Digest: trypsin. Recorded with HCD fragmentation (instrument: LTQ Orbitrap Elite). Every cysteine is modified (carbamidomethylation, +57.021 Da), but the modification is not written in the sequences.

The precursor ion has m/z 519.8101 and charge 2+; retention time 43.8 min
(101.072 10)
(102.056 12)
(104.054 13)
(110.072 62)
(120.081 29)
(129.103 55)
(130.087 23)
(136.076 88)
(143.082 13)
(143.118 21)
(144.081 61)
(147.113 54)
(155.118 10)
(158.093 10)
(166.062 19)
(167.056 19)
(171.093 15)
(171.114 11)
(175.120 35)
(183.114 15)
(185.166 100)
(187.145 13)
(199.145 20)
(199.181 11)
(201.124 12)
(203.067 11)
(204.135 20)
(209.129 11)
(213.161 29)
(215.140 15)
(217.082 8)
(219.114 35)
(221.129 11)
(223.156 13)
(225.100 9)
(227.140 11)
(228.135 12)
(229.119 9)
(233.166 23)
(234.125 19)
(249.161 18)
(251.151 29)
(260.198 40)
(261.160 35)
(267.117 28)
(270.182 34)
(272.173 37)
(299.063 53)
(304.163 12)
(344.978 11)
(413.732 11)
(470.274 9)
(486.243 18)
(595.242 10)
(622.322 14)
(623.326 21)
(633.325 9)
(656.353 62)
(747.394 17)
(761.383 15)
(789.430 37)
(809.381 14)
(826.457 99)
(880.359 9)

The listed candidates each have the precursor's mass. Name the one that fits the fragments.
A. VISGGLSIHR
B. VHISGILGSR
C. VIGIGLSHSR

C

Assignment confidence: near certain
Fragment ions: immonium H (110.072); y1-NH3 (158.093); y1 (175.120); a2 (185.166); b2 (213.161); internal-GIG (228.135); b3 (270.182); y8^2 (413.732); y9^2 (470.274); y4 (486.243); y6 (656.353); y8 (826.457)